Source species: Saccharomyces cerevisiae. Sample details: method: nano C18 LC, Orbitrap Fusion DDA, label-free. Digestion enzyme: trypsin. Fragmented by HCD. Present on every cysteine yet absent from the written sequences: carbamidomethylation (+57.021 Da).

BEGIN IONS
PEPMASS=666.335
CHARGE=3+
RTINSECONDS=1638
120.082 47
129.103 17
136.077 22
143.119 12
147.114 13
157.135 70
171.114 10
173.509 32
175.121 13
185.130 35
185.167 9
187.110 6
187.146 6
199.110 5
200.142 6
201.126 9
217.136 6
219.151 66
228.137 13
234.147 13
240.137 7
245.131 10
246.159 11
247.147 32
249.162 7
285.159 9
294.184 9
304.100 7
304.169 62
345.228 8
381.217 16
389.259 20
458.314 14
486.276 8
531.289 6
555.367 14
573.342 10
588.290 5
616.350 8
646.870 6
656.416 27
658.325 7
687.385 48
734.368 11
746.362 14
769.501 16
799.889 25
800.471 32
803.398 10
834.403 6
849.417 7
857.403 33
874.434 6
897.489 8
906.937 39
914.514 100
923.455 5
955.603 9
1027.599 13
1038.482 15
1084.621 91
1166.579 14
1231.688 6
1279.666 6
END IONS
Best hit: ALVDMGMLKDDANEIFSK, probability 0.99
Mods: none; Formula: C86H141N21O29S2; Explained intensity: 30%; Cleavages seen: 11 of 17; Species: Saccharomyces cerevisiae
Identified fragments: 120.082 = Imm-F, 129.103 = y1-H2O+, 147.114 = y1+, 157.135 = a2+, 185.130 = b2+, 234.147 = y2+, 304.100 = int DMG, 381.217 = y3+, 734.368 = y13++, 799.889 = y14++, 857.403 = y15++, 906.937 = y16++, 923.455 = y8+, 1038.482 = y9+, 1166.579 = y10+, 1279.666 = y11+